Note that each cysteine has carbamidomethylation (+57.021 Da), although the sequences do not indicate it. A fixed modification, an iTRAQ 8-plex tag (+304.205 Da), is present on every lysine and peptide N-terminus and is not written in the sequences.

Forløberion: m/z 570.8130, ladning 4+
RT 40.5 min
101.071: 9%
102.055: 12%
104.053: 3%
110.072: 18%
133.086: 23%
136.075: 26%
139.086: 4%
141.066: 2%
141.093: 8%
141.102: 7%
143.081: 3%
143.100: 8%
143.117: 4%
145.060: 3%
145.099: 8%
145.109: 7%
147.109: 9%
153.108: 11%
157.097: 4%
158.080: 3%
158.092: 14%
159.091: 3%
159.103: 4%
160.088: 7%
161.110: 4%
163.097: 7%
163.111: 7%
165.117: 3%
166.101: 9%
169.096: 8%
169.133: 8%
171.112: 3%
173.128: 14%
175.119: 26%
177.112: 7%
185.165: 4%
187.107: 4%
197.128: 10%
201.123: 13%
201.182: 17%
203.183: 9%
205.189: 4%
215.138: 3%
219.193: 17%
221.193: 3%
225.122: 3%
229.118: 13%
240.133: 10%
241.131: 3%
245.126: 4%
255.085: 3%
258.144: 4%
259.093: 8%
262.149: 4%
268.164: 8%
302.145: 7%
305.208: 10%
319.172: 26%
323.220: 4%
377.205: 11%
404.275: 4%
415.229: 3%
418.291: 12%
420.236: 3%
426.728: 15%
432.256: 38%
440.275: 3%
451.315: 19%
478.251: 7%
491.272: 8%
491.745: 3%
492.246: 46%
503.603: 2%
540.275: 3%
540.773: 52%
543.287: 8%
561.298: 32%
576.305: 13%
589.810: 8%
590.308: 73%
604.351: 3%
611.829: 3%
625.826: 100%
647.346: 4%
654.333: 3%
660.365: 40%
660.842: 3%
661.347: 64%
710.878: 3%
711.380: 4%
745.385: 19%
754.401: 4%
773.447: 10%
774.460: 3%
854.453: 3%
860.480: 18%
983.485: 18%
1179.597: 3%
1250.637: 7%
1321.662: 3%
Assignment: DRFEMPVAAVSIVELGSR (99%)
Modified residues: only the fixed ones
Monoisotopic mass: 2279.2251 Da
Cleavages seen: 15 of 17
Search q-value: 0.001
Source protein: Probable phosphoglycerate mutase (MAE_13370, B0JTX1)
Residues: 174-191
Measured neutral mass: 2279.223 Da
Order not shown by the fragments: R2-E4
Identified fragments:
| m/z | ion |
|---|---|
| 625.826 | b8 2+ |
| 590.308 | b7 2+ |
| 661.347 | b9 2+ |
| 540.773 | b6 2+ |
| 492.246 | b5 2+ |
| 660.365 | y6 |
| 432.256 | y4 |
| 561.298 | y5 |
| 175.119 | y1 |
| 319.172 | y3 |
| 745.385 | b11-H2O 2+ |
| 860.480 | y8 |
| 983.485 | b5 |
| 426.728 | b4 2+ |
| 173.128 | int. SI-CO |
| 158.092 | y1-NH3 |
| 201.123 | int. SI |
| 229.118 | int. VE |
| 102.055 | E immonium |
| 773.447 | y7 |
| 240.133 | int. AVS-H2O |
| 197.128 | int. PV |
| 543.287 | y5-H2O |
| 169.133 | int. PV-CO |
| 169.096 | int. VS-H2O |
| 268.164 | int. PVA |
| 160.088 | y3 2+ |
| 1250.637 | b8 |
| 302.145 | y3-NH3 |
| 143.117 | int. VA-CO |
| 245.126 | y2-NH3 |
| 187.107 | int. VS |
| 711.380 | b10 2+ isotope |
| 754.401 | b11 2+ |
| 262.149 | y2 |
| 258.144 | int. AVS |
| 415.229 | y4-NH3 |
| 104.053 | M immonium |
| 1321.662 | b9 |
| 1179.597 | b7 |
| 171.112 | int. VA |
| 143.081 | int. AA |
| 710.878 | b10 2+ |
| 420.236 | b1 |
| 145.060 | int. GS |

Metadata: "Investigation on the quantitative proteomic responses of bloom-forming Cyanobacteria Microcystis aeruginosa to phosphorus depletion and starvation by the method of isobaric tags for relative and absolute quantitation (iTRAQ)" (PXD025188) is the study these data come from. Species of origin: Microcystis aeruginosa. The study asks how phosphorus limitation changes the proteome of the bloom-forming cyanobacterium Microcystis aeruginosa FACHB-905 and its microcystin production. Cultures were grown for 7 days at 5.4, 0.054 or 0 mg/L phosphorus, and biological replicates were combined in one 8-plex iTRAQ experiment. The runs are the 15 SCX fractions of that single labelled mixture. Conditions of this sample: strain: FACHB-905; material: cells; medium: BG-11 with varied phosphorus; time: 7 days; mixed conditions: phosphorus 5.4 mg/L (2 replicates), 0.054 mg/L (3 replicates), 0 mg/L (3 replicates); fraction: SCX fraction 10. The proteins were cleaved with trypsin. MS instrument: Q Exactive HF | fragmentation: HCD.